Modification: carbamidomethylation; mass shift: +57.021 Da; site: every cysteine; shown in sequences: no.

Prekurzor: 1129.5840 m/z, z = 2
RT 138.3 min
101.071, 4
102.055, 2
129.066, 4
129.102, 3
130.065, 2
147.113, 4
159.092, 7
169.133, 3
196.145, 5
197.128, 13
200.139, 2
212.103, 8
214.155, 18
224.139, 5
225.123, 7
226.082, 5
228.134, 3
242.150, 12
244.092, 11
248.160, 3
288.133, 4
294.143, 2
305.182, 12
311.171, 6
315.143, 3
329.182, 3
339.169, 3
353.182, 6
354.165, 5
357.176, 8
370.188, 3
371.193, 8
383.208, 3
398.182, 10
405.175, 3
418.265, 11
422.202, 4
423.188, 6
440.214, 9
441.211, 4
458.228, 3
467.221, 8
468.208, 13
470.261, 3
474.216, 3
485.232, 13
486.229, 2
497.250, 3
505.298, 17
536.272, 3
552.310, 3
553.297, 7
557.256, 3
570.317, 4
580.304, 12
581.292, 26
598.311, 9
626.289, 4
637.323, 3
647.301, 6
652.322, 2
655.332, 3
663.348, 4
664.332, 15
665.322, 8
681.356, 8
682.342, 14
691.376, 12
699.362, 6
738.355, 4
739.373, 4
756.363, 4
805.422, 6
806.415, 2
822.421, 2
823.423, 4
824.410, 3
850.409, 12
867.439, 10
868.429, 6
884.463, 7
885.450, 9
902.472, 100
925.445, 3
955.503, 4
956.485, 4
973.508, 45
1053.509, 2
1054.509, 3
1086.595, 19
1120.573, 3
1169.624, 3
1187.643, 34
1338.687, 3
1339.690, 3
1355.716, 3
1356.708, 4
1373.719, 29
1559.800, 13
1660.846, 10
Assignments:
y8 902.472
y9 973.508
y11 1187.643
y12 1373.719
b5-NH3 581.292
y10 1086.595
a2 214.155
y5 505.298
b6-NH3 682.342
b4-NH3 468.208
b4 485.232
y13 1559.800
b5-H2O 580.304
b2 242.150
y3 305.182
y6 691.376
EN internal 244.092
y4 418.265
PNW internal 398.182
y14 1660.846
b7-H2O 867.439
b7 885.450
b4-H2O 467.221
IEN internal 357.176
b3 371.193
b6-H2O 681.356
PN internal 212.103
b2-NH3 225.123
y8-H2O 884.463
imm. W 159.092
b3-H2O 353.182
b6 699.362
NLT-H2O internal 311.171
y7 805.422
b2-H2O 224.139
EN-H2O internal 226.082
b3-NH3 354.165
TW internal 288.133
a1 101.071
y12-H2O iso1 1356.708
y1 147.113
y9-H2O 955.503
y9-NH3 956.485
NL internal 228.134
NLT internal 329.182
y12-H2O 1355.716
IENL internal 470.261
b11-H2O iso1 1339.690
TWW internal 474.216
IEN-H2O internal 339.169
b8-H2O iso1 1054.509
p-H2O++ 1120.573
y11-H2O 1169.624
b11-H2O 1338.687
y2 248.160
y1-H2O 129.102
b8-H2O 1053.509
imm. E 102.055
NL-CO internal 200.139
y14-NH3++ 822.421
Peptide matches: {"QIENLTWWTLAPNWSLGTK": "high"}
Modified residues: none | Monoisotopic mass: 2257.1532 Da | Precursor mass error: +0.1 ppm | Explained intensity: 77% | Bond coverage: 17 of 18 | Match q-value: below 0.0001 | Protein match: Sodium/mannose cotransporter SLC5A10 (Slc5a10, Q5SWY8) | Protein positions: 542-560 | Species: Mus musculus

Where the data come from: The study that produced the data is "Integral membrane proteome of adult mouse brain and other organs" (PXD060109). The specimen is from Mus musculus. Proteins were cut into peptides with trypsin.